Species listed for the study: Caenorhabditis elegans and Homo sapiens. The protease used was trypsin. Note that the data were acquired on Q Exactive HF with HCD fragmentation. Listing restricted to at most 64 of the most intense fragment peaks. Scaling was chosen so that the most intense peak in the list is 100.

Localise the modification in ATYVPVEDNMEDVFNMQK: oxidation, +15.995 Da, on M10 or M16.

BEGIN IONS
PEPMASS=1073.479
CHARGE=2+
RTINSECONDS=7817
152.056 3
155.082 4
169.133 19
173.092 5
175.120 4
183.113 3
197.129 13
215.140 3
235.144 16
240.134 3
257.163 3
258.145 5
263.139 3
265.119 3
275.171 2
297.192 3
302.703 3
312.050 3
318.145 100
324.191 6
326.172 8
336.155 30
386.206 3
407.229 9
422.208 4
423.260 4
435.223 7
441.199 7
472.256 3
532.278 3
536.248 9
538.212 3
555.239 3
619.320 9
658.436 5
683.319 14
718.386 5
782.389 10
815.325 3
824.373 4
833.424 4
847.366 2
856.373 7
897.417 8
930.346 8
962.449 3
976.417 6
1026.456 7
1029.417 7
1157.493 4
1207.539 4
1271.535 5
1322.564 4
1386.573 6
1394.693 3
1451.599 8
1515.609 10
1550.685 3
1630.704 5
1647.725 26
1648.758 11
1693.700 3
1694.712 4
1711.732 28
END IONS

Fits M16, not M10: y_4+ at 536.248, y_5+ at 683.319 and y_6+ at 782.389. The site is M16: ATYVPVEDNMEDVFNM[Oxidation]QK.

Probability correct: 99%
Peak identities:
mz,ion
155.082,b_2-H2O+
169.133,int(VP-CO)
173.092,b_2+
197.129,int(VP)
235.144,int(YV-CO)
257.163,y_2-H2O+
258.145,y_2-NH3+
263.139,int(YV)
265.119,int(TY)
275.171,y_2+
318.145,b_3-H2O+
326.172,int(PVE)
336.155,b_3+
407.229,a_4+
422.208,y_3+
435.223,b_4+
441.199,int(PVED)
532.278,b_5+
536.248,y_4+
555.239,int(PVEDN)
619.320,y_5-CH4SO+
683.319,y_5+
718.386,y_6-CH4SO+
782.389,y_6+
824.373,y_14-CH4SO++
847.366,y_14-H2O++
856.373,y_14++
897.417,y_7+
1026.456,y_8+
1157.493,y_9+
1207.539,y_10-CH4SO+
1271.535,y_10+
1322.564,y_11-CH4SO+
1386.573,y_11+
1515.609,y_12+
1550.685,y_13-CH4SO+
1647.725,y_14-CH4SO+
1693.700,y_14-H2O+
1694.712,y_14-NH3+
1711.732,y_14+